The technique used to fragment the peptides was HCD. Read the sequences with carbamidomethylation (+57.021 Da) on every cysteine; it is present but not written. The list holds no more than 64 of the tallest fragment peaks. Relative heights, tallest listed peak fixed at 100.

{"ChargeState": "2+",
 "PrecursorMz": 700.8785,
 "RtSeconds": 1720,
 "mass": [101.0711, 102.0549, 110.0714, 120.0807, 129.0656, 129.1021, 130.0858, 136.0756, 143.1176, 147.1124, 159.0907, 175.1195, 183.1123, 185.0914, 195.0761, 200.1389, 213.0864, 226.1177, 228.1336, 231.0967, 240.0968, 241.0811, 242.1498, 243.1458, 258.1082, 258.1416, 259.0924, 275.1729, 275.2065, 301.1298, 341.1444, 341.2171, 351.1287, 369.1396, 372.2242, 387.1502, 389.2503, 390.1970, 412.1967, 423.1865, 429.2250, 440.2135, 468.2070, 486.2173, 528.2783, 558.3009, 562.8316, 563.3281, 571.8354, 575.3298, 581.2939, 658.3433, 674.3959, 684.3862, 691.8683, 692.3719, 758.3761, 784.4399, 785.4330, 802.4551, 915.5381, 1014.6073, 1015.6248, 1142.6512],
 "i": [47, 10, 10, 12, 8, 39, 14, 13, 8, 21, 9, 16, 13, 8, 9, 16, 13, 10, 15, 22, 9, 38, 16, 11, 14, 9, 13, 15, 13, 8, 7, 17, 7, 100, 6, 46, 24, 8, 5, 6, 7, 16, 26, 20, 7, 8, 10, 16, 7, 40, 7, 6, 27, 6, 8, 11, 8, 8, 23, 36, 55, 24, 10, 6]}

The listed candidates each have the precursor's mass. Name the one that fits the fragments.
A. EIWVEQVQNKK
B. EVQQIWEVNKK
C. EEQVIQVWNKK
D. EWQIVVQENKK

Answer: C

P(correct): 99%
Labelled peaks: 101.0711 is imm(Q); 102.0549 is a1+; 129.1021 is y1-H2O+; 130.0858 is y1-NH3+; 147.1124 is y1+; 159.0907 is imm(W); 200.1389 is internal-QV-CO; 228.1336 is internal-QV; 231.0967 is a2+; 240.0968 is internal-EQ-H2O; 241.0811 is b2-H2O+; 242.1498 is internal-IQ; 243.1458 is internal-NK; 258.1082 is internal-EQ; 259.0924 is b2+; 275.2065 is y2+; 301.1298 is internal-WN; 341.2171 is internal-QVI; 369.1396 is b3-H2O+; 372.2242 is y3-NH3+; 387.1502 is b3+; 389.2503 is y3+; 429.2250 is internal-WNK; 468.2070 is b4-H2O+; 486.2173 is b4+; 558.3009 is y4-NH3+; 563.3281 is y9-NH3++; 571.8354 is y9++; 575.3298 is y4+; 581.2939 is b5-H2O+; 674.3959 is y5+; 691.8683 is prec-H2O++; 692.3719 is prec-NH3++; 785.4330 is y6-NH3+; 802.4551 is y6+; 915.5381 is y7+; 1014.6073 is y8+